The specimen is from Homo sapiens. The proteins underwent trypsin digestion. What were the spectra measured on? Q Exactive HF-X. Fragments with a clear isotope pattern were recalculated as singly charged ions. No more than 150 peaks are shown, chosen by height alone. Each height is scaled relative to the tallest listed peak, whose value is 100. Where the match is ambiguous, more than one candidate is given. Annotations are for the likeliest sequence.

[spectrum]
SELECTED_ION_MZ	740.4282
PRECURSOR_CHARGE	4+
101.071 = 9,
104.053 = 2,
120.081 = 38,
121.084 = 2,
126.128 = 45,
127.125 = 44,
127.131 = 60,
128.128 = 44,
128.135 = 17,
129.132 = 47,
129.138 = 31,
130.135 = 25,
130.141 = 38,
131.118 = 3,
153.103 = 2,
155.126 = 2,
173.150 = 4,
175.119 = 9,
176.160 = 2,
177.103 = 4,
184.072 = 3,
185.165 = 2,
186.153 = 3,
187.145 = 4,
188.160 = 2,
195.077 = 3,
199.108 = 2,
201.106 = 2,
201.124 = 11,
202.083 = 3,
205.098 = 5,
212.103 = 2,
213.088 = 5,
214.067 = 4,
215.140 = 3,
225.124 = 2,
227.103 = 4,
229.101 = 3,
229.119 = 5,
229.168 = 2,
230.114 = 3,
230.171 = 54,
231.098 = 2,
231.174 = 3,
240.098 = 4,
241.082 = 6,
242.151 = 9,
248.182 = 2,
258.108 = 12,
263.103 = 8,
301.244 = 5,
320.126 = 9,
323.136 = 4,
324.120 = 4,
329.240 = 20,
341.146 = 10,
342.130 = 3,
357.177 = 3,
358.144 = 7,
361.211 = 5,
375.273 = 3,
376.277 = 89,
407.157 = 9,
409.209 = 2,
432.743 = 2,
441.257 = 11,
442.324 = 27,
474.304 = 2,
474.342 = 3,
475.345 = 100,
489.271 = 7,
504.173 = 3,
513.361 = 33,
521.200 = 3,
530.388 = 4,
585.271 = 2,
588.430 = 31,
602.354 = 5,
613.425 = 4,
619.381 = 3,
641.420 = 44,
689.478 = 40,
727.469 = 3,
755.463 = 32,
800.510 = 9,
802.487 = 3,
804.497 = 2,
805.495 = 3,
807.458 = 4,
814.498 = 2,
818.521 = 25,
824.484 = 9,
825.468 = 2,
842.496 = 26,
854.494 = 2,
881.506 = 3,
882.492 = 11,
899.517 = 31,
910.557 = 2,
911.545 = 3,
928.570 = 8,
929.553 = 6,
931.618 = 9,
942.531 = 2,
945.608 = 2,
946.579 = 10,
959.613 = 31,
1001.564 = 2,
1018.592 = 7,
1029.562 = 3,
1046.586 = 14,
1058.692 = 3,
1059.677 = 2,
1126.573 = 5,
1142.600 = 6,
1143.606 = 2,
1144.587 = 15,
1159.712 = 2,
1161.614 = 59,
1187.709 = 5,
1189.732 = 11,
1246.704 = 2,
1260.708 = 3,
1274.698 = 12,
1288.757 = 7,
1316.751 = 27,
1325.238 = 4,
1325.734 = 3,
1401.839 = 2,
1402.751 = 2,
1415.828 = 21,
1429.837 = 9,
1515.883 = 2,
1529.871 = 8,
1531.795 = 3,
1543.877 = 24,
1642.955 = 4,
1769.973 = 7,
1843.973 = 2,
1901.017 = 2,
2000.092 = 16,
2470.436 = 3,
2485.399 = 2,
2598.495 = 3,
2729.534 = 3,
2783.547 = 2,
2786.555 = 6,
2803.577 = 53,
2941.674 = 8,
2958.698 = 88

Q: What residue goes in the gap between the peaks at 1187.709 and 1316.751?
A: The residue mass of glutamate (E) is 129.043, which matches the gap of 129.042.

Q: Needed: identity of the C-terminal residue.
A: The residue is arginine (R).

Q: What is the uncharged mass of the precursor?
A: 2957.684 Da, where the mass equals 4 times (m/z − 1.00728).

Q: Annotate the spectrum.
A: imm. Q (101.071), imm. M (104.053), tag reporter (126.128), tag reporter (127.125), tag reporter (127.131), tag reporter (128.128), tag reporter (128.135), tag reporter (129.132), tag reporter (129.138), tag reporter (130.135), tag reporter (130.141), y1 (175.119), tag ion (230.171), tag ion isotope (231.174), b1 (361.211), y4 (474.304), b2 (489.271), b3 (602.354), a4 (931.618), y6 (945.608), b4 (959.613), y7 (1058.692), a6 (1159.712), b6 (1187.709), y8 (1189.732), a7 (1288.757), b7 (1316.751), a8 (1401.839), y10 (1415.828), b8 (1429.837), a9 (1515.883), y11 (1529.871), b9 (1543.877), y12 (1642.955), b11 (1769.973), b12 (1901.017), y15 (2000.092), y17 (2470.436), b15 (2485.399), y18 (2598.495), prec (2958.698)

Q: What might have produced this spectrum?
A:
1) [TMT6plex]-MQLK[TMT6plex]PMEINPEMLNK[TMT6plex]VLSR (99%)